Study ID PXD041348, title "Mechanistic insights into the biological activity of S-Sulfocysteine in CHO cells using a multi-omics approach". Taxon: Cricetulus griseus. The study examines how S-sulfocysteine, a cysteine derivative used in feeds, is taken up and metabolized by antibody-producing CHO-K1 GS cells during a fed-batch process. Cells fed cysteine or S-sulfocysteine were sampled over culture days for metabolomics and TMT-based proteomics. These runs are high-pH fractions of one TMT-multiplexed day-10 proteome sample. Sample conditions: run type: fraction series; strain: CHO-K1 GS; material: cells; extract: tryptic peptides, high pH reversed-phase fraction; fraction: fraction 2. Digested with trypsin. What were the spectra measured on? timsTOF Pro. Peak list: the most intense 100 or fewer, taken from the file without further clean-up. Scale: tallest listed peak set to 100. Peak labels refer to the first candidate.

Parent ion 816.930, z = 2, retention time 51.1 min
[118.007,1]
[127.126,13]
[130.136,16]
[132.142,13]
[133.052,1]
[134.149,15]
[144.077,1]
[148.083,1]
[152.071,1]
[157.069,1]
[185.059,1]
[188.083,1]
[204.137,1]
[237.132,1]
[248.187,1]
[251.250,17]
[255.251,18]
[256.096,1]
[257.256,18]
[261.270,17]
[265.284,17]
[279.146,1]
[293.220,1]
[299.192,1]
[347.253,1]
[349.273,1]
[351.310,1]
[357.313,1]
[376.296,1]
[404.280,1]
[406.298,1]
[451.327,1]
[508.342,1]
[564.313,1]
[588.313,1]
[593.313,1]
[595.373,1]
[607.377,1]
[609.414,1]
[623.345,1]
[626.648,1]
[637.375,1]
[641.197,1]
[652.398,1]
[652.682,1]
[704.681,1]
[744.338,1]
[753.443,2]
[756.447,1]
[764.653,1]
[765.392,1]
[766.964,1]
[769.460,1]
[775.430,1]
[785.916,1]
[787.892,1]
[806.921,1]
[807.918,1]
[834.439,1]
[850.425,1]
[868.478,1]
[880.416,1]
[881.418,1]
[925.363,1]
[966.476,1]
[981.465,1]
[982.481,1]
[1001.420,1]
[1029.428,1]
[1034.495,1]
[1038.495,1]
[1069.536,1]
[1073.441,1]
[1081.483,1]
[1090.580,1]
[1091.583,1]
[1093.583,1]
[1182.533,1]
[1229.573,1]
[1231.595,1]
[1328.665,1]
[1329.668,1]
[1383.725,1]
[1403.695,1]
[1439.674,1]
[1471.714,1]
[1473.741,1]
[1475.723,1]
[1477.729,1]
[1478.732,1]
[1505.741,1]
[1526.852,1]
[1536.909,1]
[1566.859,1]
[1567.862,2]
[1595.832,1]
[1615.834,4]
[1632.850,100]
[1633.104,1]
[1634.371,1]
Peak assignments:
* 1632.850 = precursor
* 130.136 = tag reporter
* 134.149 = tag reporter
* 127.126 = tag reporter
* 132.142 = tag reporter
* 753.443 = y5
* 880.416 = b5
* 652.398 = y4
* 765.392 = b4
* 807.918 = precursor-H2O 2+
* 881.418 = b5 M+1
* 595.373 = y3
* 404.280 = b1
* 564.313 = b2
* 1038.495 = b7
* 1229.573 = y9
* 451.327 = y1
* 868.478 = y6
* 508.342 = y2
* 981.465 = b6
* 1069.536 = y8
* 623.345 = a3
* 1182.533 = b9
Possible sequences:
  (tmtpro)-VC(cam)SNDTGSGK(tmtpro)	60%